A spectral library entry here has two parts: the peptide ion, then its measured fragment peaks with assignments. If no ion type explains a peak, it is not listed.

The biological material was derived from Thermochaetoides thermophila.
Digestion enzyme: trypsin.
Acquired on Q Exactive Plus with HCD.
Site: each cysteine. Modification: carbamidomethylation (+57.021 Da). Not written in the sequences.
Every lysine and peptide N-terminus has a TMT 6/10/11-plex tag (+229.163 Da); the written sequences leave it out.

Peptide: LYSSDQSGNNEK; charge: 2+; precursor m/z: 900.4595
- 230.169, 100 (intact tag)
- 315.258, 30 (a1+)
- 343.253, 63 (b1+)
- 376.274, 36 (y1+)
- 478.321, 7 (a2+)
- 505.315, 14 (y2+)
- 506.316, 39 (b2+)
- 593.348, 25 (b3+)
- 619.359, 16 (y3+)
- 680.376, 11 (b4+)
- 733.402, 9 (y4+)
- 790.423, 22 (y5+)
- 795.407, 80 (b5+)
- 877.455, 33 (y6+)
- 891.454, 40 (precursor-H2O++)
- 891.950, 80 (precursor-NH3++)
- 895.469, 7 (a6+)
- 923.463, 24 (b6+)
- 987.499, 7 (y7-H2O+)
- 988.487, 21 (y7-NH3+)
- 1005.514, 56 (y7+)
- 1010.502, 13 (b7+)
- 1067.519, 8 (b8+)
- 1120.538, 12 (y8+)
- 1181.558, 12 (b9+)
- 1207.569, 24 (y9+)
- 1277.586, 7 (b10-H2O+)
- 1294.604, 39 (y10+)
- 1424.642, 20 (b11+)
- 1457.667, 42 (y11+)
Posterior probability: 0.99

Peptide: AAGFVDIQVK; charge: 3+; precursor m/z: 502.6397
- 101.071, 6 (imm. Q)
- 120.080, 8 (imm. F)
- 215.102, 8 (VD internal)
- 230.169, 19 (intact tag)
- 372.243, 8 (b2+)
- 376.275, 50 (y1+)
- 429.264, 10 (b3+)
- 475.343, 69 (y2+)
- 548.338, 9 (a4+)
- 576.334, 51 (b4+)
- 586.374, 16 (y3-NH3+)
- 603.402, 35 (y3+)
- 675.400, 17 (b5+)
- 716.483, 5 (y4+)
- 790.428, 100 (b6+)
- 903.514, 7 (b7+)
Posterior probability: 0.99

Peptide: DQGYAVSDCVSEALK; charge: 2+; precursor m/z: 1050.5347
- 230.169, 84 (intact tag)
- 345.196, 47 (b1+)
- 376.274, 100 (y1+)
- 445.259, 11 (a2+)
- 473.254, 30 (b2+)
- 489.359, 49 (y2+)
- 530.275, 32 (b3+)
- 560.396, 49 (y3+)
- 665.343, 29 (a4+)
- 689.440, 19 (y4+)
- 693.339, 62 (b4+)
- 736.381, 14 (a5+)
- 764.376, 79 (b5+)
- 776.468, 40 (y5+)
- 835.450, 10 (a6+)
- 863.444, 64 (b6+)
- 875.538, 14 (y6+)
- 950.475, 16 (b7+)
- 1041.529, 27 (precursor-H2O++)
- 1042.030, 55 (precursor-NH3++)
- 1065.503, 60 (b8+)
- 1150.591, 20 (y8+)
- 1225.532, 19 (b9+)
- 1237.626, 52 (y9+)
- 1324.597, 14 (b10+)
- 1336.689, 25 (y10+)
- 1407.732, 23 (y11+)
- 1540.665, 11 (b12+)
- 1541.663, 11 (b12+ iso1)
Posterior probability: 0.99

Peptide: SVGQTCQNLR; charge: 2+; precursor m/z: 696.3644
- 158.092, 14 (y1-NH3+)
- 175.119, 77 (y1+)
- 230.170, 79 (intact tag)
- 271.176, 17 (y2-NH3+)
- 289.206, 19 (a1+)
- 317.201, 80 (b1+)
- 385.218, 18 (y3-NH3+)
- 388.274, 22 (a2+)
- 416.269, 43 (b2+)
- 473.291, 21 (b3+)
- 513.280, 28 (y4-NH3+)
- 573.354, 13 (a4+)
- 601.350, 59 (b4+)
- 687.364, 83 (precursor-H2O++)
- 690.338, 15 (y5+)
- 702.396, 58 (b5+)
- 791.383, 27 (y6+)
- 834.432, 13 (a6+)
- 862.428, 42 (b6+)
- 919.435, 18 (y7+)
- 976.461, 100 (y8+)
- 990.486, 37 (b7+)
- 1075.530, 72 (y9+)
- 1104.529, 60 (b8+)
- 1217.601, 39 (b9+)
Posterior probability: 0.99

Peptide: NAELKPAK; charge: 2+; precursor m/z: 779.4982
- 230.170, 66 (intact tag)
- 344.211, 22 (b1+)
- 376.275, 25 (y1+)
- 387.254, 7 (a2+)
- 415.249, 15 (b2+)
- 507.820, 13 (b5++)
- 507.856, 15 (y5++)
- 544.293, 41 (b3+)
- 544.364, 100 (y3+)
- 591.863, 8 (b7++)
- 607.897, 12 (y7++)
- 657.376, 21 (b4+)
- 770.497, 15 (precursor-H2O++)
- 770.990, 52 (precursor-NH3++)
- 901.622, 31 (y4+)
- 986.637, 18 (a5+)
- 1014.624, 87 (b5+)
- 1143.745, 14 (y6+)
- 1182.723, 12 (b7+)
- 1214.784, 15 (y7+)
Posterior probability: 0.99